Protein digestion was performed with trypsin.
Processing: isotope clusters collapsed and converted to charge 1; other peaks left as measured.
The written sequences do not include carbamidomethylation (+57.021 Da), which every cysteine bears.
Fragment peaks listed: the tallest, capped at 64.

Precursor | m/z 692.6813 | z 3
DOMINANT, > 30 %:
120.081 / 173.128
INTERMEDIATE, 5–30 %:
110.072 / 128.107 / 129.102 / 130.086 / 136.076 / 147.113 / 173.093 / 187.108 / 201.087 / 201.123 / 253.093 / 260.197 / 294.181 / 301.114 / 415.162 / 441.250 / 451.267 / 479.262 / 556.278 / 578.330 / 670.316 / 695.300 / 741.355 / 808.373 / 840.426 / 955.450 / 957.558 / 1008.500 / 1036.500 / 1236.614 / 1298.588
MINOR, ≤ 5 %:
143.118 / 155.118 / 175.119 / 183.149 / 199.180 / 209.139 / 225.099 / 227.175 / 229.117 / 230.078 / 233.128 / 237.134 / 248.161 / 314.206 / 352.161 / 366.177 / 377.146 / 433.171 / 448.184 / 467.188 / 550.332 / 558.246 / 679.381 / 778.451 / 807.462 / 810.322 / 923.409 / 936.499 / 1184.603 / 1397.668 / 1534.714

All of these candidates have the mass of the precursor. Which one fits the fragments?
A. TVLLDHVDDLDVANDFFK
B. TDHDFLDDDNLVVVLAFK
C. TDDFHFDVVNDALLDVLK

Candidate A: TVLLDHVDDLDVANDFFK. Matching b and y ions: 17 for A, 2 for B and 3 for C.

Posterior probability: 0.99
Ions assigned: 110.072 [immonium H], 120.081 [immonium F], 129.102 [y1-H2O], 130.086 [y1-NH3], 147.113 [y1], 173.128 [a2], 199.180 [int(LL-CO)], 201.123 [b2], 209.139 [int(HV-CO)], 225.099 [int(DH-CO)], 227.175 [int(LL)], 229.117 [int(LD)], 230.078 [int(ND)], 237.134 [int(HV)], 253.093 [int(DH)], 294.181 [y2], 301.114 [int(AND)], 314.206 [b3], 352.161 [int(DHV)], 366.177 [int(LDH)], 377.146 [int(NDF)], 441.250 [y3], 448.184 [int(ANDF)], 467.188 [int(DHVD)], 479.262 [int(LLDH)], 556.278 [y4], 670.316 [y5], 679.381 [b6], 741.355 [y6], 778.451 [b7], 840.426 [y7], 955.450 [y8], 1008.500 [b9], 1236.614 [b11], 1298.588 [y11], 1397.668 [y12], 1534.714 [y13]